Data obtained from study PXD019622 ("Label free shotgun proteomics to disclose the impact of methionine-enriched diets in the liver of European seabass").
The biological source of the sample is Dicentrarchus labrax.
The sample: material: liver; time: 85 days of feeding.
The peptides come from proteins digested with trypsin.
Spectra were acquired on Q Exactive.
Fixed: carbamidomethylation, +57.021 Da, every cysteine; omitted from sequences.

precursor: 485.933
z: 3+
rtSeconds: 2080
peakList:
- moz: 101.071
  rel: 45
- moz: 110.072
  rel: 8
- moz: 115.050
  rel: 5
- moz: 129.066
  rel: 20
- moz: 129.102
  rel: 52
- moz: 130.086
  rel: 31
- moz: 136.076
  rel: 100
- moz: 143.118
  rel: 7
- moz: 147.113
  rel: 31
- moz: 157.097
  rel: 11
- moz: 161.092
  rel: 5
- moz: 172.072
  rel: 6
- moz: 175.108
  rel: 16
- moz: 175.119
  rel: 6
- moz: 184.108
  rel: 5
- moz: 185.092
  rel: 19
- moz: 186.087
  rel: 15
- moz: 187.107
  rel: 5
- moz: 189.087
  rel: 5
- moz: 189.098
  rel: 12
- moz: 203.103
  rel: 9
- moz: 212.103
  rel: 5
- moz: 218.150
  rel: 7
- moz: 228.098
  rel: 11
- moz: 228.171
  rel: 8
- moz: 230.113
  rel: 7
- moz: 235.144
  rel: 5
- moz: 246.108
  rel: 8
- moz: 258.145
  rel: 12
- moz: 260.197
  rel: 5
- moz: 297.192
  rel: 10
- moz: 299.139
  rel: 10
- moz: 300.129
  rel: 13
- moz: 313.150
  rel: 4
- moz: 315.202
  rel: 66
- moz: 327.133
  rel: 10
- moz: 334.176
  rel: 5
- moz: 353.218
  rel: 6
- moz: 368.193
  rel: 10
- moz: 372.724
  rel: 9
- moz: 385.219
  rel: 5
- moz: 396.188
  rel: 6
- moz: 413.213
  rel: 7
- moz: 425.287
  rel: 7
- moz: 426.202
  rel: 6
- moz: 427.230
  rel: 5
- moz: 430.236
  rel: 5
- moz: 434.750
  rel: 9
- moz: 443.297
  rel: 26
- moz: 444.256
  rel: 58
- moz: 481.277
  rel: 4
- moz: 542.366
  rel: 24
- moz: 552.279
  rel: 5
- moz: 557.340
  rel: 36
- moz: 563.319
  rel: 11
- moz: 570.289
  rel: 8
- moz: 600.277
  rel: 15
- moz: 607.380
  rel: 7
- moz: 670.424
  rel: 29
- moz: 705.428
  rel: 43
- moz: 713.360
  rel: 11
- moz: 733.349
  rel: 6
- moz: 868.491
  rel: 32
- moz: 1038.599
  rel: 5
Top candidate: GATTSGLYYVKPAK
Match confidence: 0.99
Other candidates: nothing close
Elemental formula: C67H106N16O20 | Calculated mass: 1454.7769 Da | Backbone bonds with an ion: 11 of 13 | Measured neutral mass: 1454.777 Da
Fragment assignments:
y1 147.113
y2 218.150
y3 315.202
y4 443.297
y5 542.366
y6 705.428
y6²⁺ 353.218
y7 868.491
y7²⁺ 434.750
y9 1038.599
y10²⁺ 563.319
b2 129.066
b3 230.113
y1-H2O 129.102
y1-NH3 130.086
y3-H2O 297.192
y4-H2O 425.287
b3-H2O 212.103
b4-H2O 313.150
b7-H2O 570.289
b8-H2O 733.349
a2 101.071
int TS-CO 161.092
int TT-CO 175.108
int TT-H2O 185.092
int TS 189.087
int TT 203.103
int TSG-H2O 228.098
int VK 228.171
int TSG 246.108
int SGL 258.145
int YY-CO 299.139
int YY 327.133
int GLY 334.176
int YYV 426.202
immonium Y 136.076